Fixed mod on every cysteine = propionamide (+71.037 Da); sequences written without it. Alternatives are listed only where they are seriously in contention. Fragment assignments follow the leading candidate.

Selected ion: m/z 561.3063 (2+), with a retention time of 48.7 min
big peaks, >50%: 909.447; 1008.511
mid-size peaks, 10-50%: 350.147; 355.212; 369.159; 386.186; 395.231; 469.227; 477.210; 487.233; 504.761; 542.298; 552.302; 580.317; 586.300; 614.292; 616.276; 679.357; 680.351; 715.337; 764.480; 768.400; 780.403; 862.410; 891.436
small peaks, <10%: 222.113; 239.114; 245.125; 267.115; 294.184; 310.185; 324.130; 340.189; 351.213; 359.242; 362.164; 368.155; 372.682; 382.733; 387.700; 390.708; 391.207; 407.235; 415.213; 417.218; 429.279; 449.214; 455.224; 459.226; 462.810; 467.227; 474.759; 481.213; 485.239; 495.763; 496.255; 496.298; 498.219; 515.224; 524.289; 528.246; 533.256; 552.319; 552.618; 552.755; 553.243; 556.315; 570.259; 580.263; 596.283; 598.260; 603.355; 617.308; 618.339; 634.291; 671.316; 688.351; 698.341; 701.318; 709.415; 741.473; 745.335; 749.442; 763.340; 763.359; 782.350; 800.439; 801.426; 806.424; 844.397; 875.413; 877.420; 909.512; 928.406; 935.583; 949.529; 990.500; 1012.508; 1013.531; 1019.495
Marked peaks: 239.114 = internal TH, 294.184 = y2, 350.147 = internal ETH-H2O, 368.155 = internal ETH, 386.186 = internal THF, 390.708 = y6 2+, 395.231 = y3, 455.224 = y7 2+, 467.227 = internal VETH, 487.233 = internal THFT, 495.763 = y8-H2O 2+, 496.255 = y8-NH3 2+, 504.761 = y8 2+, 515.224 = internal ETHF, 524.289 = y4-H2O, 542.298 = y4, 552.302 = p-H2O 2+, 580.317 = b5, 679.357 = y5, 780.403 = y6, 891.436 = y7-H2O, 909.447 = y7, 990.500 = y8-H2O, 1008.511 = y8
Likeliest peptide: IVETHFTFK
How sure: 0.99
Chemical formula: C54H80N12O14
Calculated monoisotopic mass: 1120.5917 Da
Cleavages seen: 7 of 8
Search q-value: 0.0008
Cleavage: one end was not made by the enzyme

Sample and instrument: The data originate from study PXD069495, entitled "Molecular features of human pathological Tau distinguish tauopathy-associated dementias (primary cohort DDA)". Sample origin: Homo sapiens. Protein digestion was performed with trypsin. MS instrument: timsTOF Pro.